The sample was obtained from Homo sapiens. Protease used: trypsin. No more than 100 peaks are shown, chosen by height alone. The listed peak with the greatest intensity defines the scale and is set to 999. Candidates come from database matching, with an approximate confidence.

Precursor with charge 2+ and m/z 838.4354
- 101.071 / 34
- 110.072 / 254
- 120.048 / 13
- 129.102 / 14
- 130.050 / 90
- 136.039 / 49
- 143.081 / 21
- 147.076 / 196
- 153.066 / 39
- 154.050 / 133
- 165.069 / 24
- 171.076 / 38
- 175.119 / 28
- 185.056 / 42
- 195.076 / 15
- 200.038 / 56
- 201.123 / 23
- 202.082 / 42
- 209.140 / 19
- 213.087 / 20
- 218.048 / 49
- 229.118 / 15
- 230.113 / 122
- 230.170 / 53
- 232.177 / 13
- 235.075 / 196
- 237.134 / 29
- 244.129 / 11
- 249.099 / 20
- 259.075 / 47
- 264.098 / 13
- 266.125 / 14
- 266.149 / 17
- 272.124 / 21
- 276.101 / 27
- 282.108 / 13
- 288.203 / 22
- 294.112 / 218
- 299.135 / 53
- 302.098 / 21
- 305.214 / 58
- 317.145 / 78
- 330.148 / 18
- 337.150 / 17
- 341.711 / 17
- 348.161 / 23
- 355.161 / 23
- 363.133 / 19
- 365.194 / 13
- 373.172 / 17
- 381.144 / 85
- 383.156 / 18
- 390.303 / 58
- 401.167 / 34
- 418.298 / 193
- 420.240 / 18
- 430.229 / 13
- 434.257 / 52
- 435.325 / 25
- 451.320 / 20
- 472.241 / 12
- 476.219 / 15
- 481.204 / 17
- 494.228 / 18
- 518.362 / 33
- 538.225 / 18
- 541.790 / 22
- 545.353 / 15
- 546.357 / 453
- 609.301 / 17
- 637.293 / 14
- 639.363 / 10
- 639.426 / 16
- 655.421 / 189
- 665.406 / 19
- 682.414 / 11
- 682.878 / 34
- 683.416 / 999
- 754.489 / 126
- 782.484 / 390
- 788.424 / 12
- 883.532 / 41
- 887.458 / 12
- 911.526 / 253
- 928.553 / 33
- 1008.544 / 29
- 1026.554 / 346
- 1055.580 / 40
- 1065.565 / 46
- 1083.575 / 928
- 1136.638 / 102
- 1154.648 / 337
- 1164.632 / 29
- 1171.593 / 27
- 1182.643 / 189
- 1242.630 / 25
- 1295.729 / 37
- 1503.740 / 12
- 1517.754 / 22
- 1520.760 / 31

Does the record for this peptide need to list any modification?
Yes, it is modified: a TMTpro tag on the N-terminus and oxidation on M11.

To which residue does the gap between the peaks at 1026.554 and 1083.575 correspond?
Delta = 57.021; match: glycine (G) (residue mass 57.021).

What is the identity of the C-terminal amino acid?
Q, glutamine.

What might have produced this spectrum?
[TMTpro]-LQHVEDGVLSM[Oxidation]Q, probability 99%

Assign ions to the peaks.
101.071 Imm-Q
110.072 Imm-H
147.076 y(1)
201.123 internal-LS
209.140 internal-HV-CO
229.118 internal-VE
230.113 y(2)-CH4SO
235.075 internal-SM[Oxidation]
237.134 internal-HV
266.125 internal-QH
272.124 internal-DGV
276.101 y(2)-H2O
294.112 y(2)
302.098 internal-EDG
305.214 tag ion
317.145 y(3)-CH4SO
330.148 internal-LSM[Oxidation]-H2O
348.161 internal-LSM[Oxidation]
363.133 y(3)-H2O
365.194 internal-QHV
381.144 y(3)
390.303 a(1)
401.167 internal-VEDG
418.298 b(1)
430.229 y(4)-CH4SO
476.219 y(4)-H2O
481.204 internal-HVED
494.228 y(4)
518.362 a(2)
546.357 b(2)
639.363 b(9)-H2O²⁺
655.421 a(3)
665.406 b(3)-H2O
682.878 b(10)-H2O²⁺
683.416 b(3)
754.489 a(4)
782.484 b(4)
883.532 a(5)
911.526 b(5)
1008.544 b(6)-H2O
1026.554 b(6)
1055.580 a(7)
1065.565 b(7)-H2O
1083.575 b(7)
1154.648 a(8)
1164.632 b(8)-H2O
1182.643 b(8)
1295.729 b(9)

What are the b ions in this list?
b1, b2, b3, b4, b5, b6, b7, b8 and b9.

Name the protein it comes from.
Cytoskeleton-associated protein 4 (CKAP4, Q07065), residues 413 to 424.